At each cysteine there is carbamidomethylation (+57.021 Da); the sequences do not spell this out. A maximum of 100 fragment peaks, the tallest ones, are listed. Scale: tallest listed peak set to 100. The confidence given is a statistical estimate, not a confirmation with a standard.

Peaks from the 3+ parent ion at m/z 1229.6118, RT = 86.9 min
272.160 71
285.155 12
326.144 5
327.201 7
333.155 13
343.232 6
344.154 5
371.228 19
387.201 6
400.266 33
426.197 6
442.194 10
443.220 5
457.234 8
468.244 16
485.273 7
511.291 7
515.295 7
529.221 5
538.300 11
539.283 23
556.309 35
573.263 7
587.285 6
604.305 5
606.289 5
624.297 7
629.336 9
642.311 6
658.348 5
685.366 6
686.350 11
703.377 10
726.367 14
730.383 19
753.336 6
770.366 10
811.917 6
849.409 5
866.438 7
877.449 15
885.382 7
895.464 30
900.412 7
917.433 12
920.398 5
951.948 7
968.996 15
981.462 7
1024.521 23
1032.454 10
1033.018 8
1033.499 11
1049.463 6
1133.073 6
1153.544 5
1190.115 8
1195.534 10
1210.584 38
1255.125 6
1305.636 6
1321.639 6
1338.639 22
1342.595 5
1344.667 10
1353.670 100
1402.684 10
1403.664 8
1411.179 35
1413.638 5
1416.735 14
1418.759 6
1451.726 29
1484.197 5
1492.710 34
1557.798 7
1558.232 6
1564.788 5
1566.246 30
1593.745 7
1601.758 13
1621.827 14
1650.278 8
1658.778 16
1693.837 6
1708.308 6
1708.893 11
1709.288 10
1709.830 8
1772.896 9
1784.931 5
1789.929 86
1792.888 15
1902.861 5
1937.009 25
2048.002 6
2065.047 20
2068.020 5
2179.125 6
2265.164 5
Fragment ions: 400.266 = y3 +RPK, 515.295 = y4 +D, 629.336 = y5 +N, 730.383 = y6 +T, 877.449 = y7 +F, 1024.521 = y8 +F, 1153.544 = y9 +E, 1210.584 = y10 +G, 1338.639 = y11 +Q, 1451.726 = y12 +L, 726.367 = y12(2+), 1564.788 = y13 +I, 1621.827 = y14 +G, 1789.929 = y16 +PA, 895.464 = y16(2+), 1937.009 = y17 +F, 968.996 = y17(2+), 2065.047 = y18 +Q, 1033.018 = y18(2+), 2265.164 = y20 +SI, 1133.073 = y20(2+), 1190.115 = y21(2+) +N, 1353.670 = y24(2+) +PTE, 1411.179 = y25(2+) +D, 1492.710 = y26(2+) +Y, 1566.246 = y27(2+) +F, 1601.758 = y28(2+) +A, 1658.778 = y29(2+) +N, 1708.308 = y30(2+) +V, 272.160 = b3 +SAI, 371.228 = b4 +V, 485.273 = b5 +N, 556.309 = b6 +A, 703.377 = b7 +F, 866.438 = b8 +Y, 981.462 = b9 +D, 1772.896 = y16-NH3, 1344.667 = y24-H2O(2+), 1402.684 = y25-NH3(2+), 1484.197 = y26-NH3(2+), 1650.278 = y29-NH3(2+), 468.244 = b5-NH3, 538.300 = b6-H2O, 539.283 = b6-NH3, 685.366 = b7-H2O, 686.350 = b7-NH3, 849.409 = b8-NH3, 2048.002 = b19-H2O, 343.232 = a4, 285.155 = internal VNA, 327.201 = internal IVN, 333.155 = internal NAF, 442.194 = internal PTEN, 443.220 = internal NSIQ, 529.221 = internal PTENS, 642.311 = internal PTENSI
ID: SAIVNAFYDPTENSIQFPAGILQGEFFTNDRPK [99%]
Modifications: none
Elemental formula: C168H248N42O52
Matched intensity: 76%
Bond coverage: 24 of 32
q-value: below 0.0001
Species: Nasonia vitripennis

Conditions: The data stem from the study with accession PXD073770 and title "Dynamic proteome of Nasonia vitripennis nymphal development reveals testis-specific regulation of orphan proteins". The sample under study is from Nasonia vitripennis. Enzyme: trypsin. Instrument of acquisition: Q Exactive HF.